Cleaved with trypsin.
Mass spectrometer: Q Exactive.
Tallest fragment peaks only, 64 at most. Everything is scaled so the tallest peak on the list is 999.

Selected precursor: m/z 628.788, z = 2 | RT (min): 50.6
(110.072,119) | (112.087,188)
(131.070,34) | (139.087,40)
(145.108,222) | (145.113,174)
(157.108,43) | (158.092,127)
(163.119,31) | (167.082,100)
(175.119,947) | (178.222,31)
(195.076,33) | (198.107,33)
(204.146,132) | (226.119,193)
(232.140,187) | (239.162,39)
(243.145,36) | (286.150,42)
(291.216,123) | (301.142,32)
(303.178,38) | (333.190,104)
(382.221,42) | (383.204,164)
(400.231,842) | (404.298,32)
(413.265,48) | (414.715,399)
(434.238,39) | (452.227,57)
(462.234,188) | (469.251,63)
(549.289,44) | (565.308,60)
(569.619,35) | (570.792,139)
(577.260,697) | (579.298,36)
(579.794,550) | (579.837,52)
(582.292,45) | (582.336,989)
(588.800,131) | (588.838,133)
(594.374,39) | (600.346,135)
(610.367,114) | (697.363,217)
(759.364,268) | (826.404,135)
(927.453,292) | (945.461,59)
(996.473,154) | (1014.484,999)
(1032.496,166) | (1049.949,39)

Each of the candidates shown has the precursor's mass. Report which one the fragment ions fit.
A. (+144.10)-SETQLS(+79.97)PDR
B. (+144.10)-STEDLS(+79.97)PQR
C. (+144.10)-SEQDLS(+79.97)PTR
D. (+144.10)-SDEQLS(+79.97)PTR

Answer B: (+144.10)-STEDLS(+79.97)PQR. Matched fragment ions of the b and y series: 3 for A, 7 for B, 2 for C and 2 for D.

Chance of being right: 0.99
Labelled peaks: 175.119 is y1 +R, 303.178 is y2 +Q, 400.231 is y3 +P, 232.140 is b1 +(+144.10)-S, 333.190 is b2 +T, 462.234 is b3 +E, 577.260 is b4 +D, 157.108 is y1-H2O, 158.092 is y1-NH3, 286.150 is y2-NH3, 382.221 is y3-H2O, 383.204 is y3-NH3, 469.251 is y4-H3PO4, 582.336 is y5-H3PO4, 697.363 is y6-H3PO4, 826.404 is y7-H3PO4, 927.453 is y8-H3PO4, 759.364 is b6-H3PO4, 204.146 is a1, 434.238 is a3, 579.794 is prec-H3PO4++, 226.119 is PQ internal, 112.087 is R-NH3 immonium, 145.108 is tag ion